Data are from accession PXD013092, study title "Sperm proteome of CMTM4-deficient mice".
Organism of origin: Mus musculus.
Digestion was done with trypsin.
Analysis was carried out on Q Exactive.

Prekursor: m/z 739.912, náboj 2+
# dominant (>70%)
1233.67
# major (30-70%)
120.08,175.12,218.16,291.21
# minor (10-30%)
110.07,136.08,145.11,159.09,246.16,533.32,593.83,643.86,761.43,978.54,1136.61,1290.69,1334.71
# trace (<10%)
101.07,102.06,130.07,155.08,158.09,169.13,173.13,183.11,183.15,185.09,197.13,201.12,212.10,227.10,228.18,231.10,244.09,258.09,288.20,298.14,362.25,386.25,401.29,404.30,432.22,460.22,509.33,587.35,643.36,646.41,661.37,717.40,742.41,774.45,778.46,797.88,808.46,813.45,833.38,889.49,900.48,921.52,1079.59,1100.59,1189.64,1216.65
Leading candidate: (+144.10)-TPGTGFLMELLR (prob. 0.99)
Modifications: an iTRAQ 4-plex tag on the N-terminus
Chemical formula: C64[13C]3H111N16[15N]O18S
Bonds covered: 10 of 11
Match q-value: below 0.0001
Organism: Mus musculus
Neutral mass: 1477.809 Da
Peak assignments: 102.06 imm E, 120.08 imm F, 145.11 cleaved tag, 155.08 internal-PG, 158.09 y1-NH3, 175.12 y1, 218.16 a1, 246.16 b1, 288.20 y2, 401.29 y3, 460.22 internal-PGTGF, 643.36 y5-H2O, 661.37 y5, 774.45 y6, 921.52 y7, 978.54 y8, 1079.59 y9, 1136.61 y10, 1216.65 y11-NH3, 1233.67 y11